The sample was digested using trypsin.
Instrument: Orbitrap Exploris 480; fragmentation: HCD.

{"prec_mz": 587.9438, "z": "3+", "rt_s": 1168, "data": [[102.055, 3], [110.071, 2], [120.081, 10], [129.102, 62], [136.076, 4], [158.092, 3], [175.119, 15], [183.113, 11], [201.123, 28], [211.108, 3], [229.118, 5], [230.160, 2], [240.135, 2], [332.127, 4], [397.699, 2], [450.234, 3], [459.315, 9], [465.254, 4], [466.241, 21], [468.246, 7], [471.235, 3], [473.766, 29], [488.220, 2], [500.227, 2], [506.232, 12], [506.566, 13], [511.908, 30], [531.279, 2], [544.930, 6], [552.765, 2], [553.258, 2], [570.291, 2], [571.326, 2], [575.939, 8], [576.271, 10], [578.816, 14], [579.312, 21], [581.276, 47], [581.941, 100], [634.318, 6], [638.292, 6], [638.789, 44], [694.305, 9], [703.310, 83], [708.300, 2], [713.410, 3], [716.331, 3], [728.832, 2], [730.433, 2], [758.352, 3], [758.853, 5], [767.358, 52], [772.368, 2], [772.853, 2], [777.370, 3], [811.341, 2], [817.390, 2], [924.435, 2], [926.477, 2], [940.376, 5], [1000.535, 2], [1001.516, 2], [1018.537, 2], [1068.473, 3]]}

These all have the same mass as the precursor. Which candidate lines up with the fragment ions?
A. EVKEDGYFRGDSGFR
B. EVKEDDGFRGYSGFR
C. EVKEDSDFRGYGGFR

EVKEDGYFRGDSGFR, choice A.

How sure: 98%
Ions assigned:
parent-H2O+++	581.941
y12++	703.310
y13++	767.358
y11++	638.789
y13+++	511.908
a2	201.123
y4	466.241
y1	175.119
immonium F	120.081
y12-H2O++	694.305
b4-H2O	468.246
y14+++	544.930
y6	638.292
b2	229.118
immonium Y	136.076
y8++	471.235
a1	102.055
b2-H2O	211.108
y7-NH3	777.370
y1-NH3	158.092
y13-H2O++	758.352
y8-NH3	924.435
y9++	552.765
y7++	397.699